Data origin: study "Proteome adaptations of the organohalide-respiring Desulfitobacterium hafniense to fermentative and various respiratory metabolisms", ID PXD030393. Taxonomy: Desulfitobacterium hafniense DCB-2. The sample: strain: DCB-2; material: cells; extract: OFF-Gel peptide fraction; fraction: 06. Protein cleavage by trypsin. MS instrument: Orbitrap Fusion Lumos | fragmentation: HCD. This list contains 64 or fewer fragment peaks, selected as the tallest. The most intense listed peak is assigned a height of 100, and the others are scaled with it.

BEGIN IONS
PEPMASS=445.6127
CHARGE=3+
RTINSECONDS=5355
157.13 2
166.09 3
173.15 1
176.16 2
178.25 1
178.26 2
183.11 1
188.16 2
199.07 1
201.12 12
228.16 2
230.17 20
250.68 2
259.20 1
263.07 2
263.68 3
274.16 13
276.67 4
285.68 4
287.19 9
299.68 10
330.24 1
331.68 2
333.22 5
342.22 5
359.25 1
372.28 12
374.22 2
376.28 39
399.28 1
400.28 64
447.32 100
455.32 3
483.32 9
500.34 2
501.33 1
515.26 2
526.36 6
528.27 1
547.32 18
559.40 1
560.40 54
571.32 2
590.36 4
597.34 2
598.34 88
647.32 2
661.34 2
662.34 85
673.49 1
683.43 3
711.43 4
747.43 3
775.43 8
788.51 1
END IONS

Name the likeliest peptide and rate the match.
[+229.1629]-GLM[+15.9949]DIIAK[+229.1629] [99%]

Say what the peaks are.
376.28 y1 | 447.32 y2 | 560.40 y3 | 673.49 y4 | 788.51 y5 | 287.19 b1 | 400.28 b2 | 547.32 b3 | 662.34 b4 | 775.43 b5 | 359.25 y1-NH3 | 483.32 b3-CH4SO | 598.34 b4-CH4SO | 711.43 b5-CH4SO | 259.20 a1 | 372.28 a2 | 747.43 a5 | 263.07 int(M[+15.9949]D) | 230.17 tag ion

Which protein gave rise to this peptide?
Hydrogen:quinone oxidoreductase (Dhaf_2742, B8FWF6), residues 359 to 366.